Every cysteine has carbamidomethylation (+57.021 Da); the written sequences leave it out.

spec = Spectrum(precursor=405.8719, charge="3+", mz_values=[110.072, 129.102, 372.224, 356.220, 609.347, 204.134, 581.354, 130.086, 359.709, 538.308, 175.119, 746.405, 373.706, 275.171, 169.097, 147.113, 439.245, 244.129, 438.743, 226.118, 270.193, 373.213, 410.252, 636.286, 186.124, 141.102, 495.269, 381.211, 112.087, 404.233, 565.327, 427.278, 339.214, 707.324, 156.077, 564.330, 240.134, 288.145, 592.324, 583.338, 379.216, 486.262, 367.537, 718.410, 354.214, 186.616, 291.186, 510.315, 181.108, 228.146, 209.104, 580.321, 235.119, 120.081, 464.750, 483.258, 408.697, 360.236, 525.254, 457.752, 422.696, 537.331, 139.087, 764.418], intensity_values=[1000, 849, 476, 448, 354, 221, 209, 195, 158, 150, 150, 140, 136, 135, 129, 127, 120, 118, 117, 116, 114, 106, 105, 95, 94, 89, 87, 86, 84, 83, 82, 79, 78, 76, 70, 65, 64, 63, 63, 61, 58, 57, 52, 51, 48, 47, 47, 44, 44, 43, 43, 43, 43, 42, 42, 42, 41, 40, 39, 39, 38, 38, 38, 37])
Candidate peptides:
  RLS[Phospho]AQAHPAGK (prob. 99%)
Theoretical neutral mass: 1214.5921 Da; Matched intensity: 65%; Protein: Autophagy-related protein 2 homolog A (ATG2A, Q2TAZ0); Location: 401-411; Species: Homo sapiens; Residues whose order the peaks leave open: R1-L2, S3-Q5
Marked peaks: 147.113 -> y1, 204.134 -> y2, 275.171 -> y3, 372.224 -> y4, 186.616 -> y4 2+, 580.321 -> y6, 270.193 -> b2, 636.286 -> b5, 707.324 -> b6, 422.696 -> b7 2+, 129.102 -> y1-H2O, 130.086 -> y1-NH3, 186.124 -> y2-H2O, 354.214 -> y4-H2O, 339.214 -> b3-H3PO4, 410.252 -> b4-H3PO4, 538.308 -> b5-H3PO4, 609.347 -> b6-H3PO4, 746.405 -> b7-H3PO4, 373.706 -> b7-H3PO4 2+, 457.752 -> b9-H3PO4 2+, 486.262 -> b10-H3PO4 2+, 373.213 -> prec-H3PO4 3+, 141.102 -> PA-CO internal, 169.097 -> PA internal, 181.108 -> AH-CO internal, 209.104 -> AH internal, 226.118 -> PAG internal, 235.119 -> HP internal, 110.072 -> imm(H), 112.087 -> imm(R-NH3)

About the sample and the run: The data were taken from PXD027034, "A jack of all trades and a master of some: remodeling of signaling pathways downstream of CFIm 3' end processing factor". Source species: Homo sapiens. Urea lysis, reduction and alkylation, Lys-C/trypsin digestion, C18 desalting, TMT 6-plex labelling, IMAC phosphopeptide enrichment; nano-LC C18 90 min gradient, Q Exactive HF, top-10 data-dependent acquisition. Sample conditions: material: cultured cells (cell line). Spectrometer: Q Exactive HF.